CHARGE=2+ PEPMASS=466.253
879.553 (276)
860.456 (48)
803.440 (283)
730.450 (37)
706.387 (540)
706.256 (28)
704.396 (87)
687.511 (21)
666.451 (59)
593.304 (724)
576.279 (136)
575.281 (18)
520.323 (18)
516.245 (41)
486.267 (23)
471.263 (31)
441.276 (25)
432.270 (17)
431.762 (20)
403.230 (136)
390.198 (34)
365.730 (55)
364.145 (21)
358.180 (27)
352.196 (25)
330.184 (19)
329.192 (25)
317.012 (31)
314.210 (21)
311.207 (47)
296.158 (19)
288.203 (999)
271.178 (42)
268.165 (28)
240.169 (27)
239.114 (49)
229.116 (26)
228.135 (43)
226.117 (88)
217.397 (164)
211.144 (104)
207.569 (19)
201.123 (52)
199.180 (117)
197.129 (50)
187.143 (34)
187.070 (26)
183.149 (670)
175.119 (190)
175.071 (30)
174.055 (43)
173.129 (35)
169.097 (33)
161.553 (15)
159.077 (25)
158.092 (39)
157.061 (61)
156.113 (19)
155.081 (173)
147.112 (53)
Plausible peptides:
  AGPIW(+3.99)DLR [high, 90%]
Precursor neutral mass: 930.491 Da
Residues whose order the peaks leave open: none
Explained peaks: {"175.12": "y_1", "288.20": "y_2", "403.23": "y_3", "593.30": "y_4", "706.39": "y_5", "803.44": "y_6", "860.46": "y_7", "226.12": "b_3", "158.09": "y_1-NH3", "271.18": "y_2-NH3", "576.28": "y_4-NH3", "155.08": "internal GP", "183.15": "internal PI-CO", "201.12": "internal DL-CO", "211.14": "internal PI", "229.12": "internal DL", "268.17": "internal GPI", "516.25": "internal PIW(+3.99)D"}

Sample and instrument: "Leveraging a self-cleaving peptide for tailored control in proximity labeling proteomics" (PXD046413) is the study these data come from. This sample is of Homo sapiens origin. Recorded for this sample: material: cells; extract: streptavidin pull-down of biotinylated proteins. Protein digestion was performed with trypsin. The experiment used Q Exactive HF as its mass spectrometer. Note that fragments of known charge are reported as if singly charged.